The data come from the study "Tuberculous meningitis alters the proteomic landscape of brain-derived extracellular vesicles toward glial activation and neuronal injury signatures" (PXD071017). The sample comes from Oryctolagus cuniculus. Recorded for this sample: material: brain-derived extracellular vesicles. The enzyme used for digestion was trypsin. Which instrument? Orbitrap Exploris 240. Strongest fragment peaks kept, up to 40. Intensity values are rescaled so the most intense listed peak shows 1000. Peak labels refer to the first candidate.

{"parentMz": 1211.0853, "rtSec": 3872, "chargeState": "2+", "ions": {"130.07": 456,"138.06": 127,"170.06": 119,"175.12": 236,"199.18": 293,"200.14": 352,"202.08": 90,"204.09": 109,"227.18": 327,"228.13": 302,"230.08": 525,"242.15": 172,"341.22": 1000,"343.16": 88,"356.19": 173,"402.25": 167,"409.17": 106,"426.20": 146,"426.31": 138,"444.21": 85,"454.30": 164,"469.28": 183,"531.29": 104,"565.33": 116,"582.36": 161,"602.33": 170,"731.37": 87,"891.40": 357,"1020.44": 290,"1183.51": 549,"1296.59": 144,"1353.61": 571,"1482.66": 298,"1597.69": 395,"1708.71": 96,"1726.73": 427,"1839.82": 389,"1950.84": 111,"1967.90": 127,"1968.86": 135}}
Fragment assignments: 175.12 = y1 +R; 402.25 = y3 +NI; 531.29 = y4 +E; 602.33 = y5 +A; 731.37 = y6 +E; 891.40 = y7 +C[Carbamidomethyl]; 1020.44 = y8 +E; 1183.51 = y9 +Y; 1296.59 = y10 +L; 1353.61 = y11 +G; 1482.66 = y12 +E; 1597.69 = y13 +D; 1726.73 = y14 +E; 1839.82 = y15 +L; 227.18 = b2 +II; 341.22 = b3 +N; 454.30 = b4 +I; 582.36 = b5 +Q; 1708.71 = y14-H2O; 1950.84 = y16-NH3; 565.33 = b5-NH3; 199.18 = a2; 426.31 = a4; 200.14 = internal-IN-CO; 228.13 = internal-IN; 242.15 = internal-IQ; 356.19 = internal-NIQ; 469.28 = internal-INIQ
Top hit: IINIQLEDEGLYEC[Carbamidomethyl]EAENIR
Match confidence: very strong, 99%
Calculated mass: 2420.1530 Da; Explained intensity: 79%; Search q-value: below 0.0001